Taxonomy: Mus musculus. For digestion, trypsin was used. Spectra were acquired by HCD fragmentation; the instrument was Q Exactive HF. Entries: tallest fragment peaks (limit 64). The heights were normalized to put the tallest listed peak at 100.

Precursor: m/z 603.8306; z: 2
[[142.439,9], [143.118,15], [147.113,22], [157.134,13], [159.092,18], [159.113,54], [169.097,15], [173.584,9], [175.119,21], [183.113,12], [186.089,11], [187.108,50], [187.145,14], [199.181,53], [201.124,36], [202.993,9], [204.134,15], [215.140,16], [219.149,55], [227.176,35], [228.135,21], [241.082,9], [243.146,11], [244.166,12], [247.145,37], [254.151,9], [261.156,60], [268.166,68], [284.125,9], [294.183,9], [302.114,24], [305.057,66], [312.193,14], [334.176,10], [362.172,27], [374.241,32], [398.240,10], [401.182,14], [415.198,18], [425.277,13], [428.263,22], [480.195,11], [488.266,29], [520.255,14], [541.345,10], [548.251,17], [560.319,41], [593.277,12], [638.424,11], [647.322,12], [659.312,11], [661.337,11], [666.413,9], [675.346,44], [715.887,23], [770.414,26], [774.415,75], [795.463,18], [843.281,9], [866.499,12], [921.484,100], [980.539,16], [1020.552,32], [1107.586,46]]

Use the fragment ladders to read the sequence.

Precursor neutral mass is 1205.647 Da (m/z 603.8306, charge state 2+).

y series, C-terminal residue first, counted from water plus a proton (19.018):
y1 147.113: +128.095 = K
y2 261.156: +114.043 = N
y3 374.241: +113.085 = L/I
y4 560.319: +186.078 = W
y5 675.346: +115.027 = D
y6 774.415: +99.069 = V
y7 921.484: +147.069 = F
y8 1020.552: +99.068 = V
y9 1107.586: +87.034 = S
Between the last y ion and the whole peptide (MH+): 99.07 = V

The peptide in the match is VSVFVDWINK, at 1205.644 Da by calculation. Note that the steps do not separate L from I.

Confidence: very strong, 99%
Explained peaks:
147.113 → y_1+
159.092 → Imm-W
159.113 → a_2+
169.097 → b_2-H2O+
187.108 → b_2+
219.149 → internal VF-CO
228.135 → internal IN
243.146 → y_2-H2O+
247.145 → internal VF
261.156 → y_2+
268.166 → b_3-H2O+
302.114 → internal DW
334.176 → internal SVF
362.172 → internal FVD
374.241 → y_3+
401.182 → internal VDW
415.198 → internal DWI
548.251 → internal FVDW
560.319 → y_4+
675.346 → y_5+
774.415 → y_6+
921.484 → y_7+
1020.552 → y_8+
1107.586 → y_9+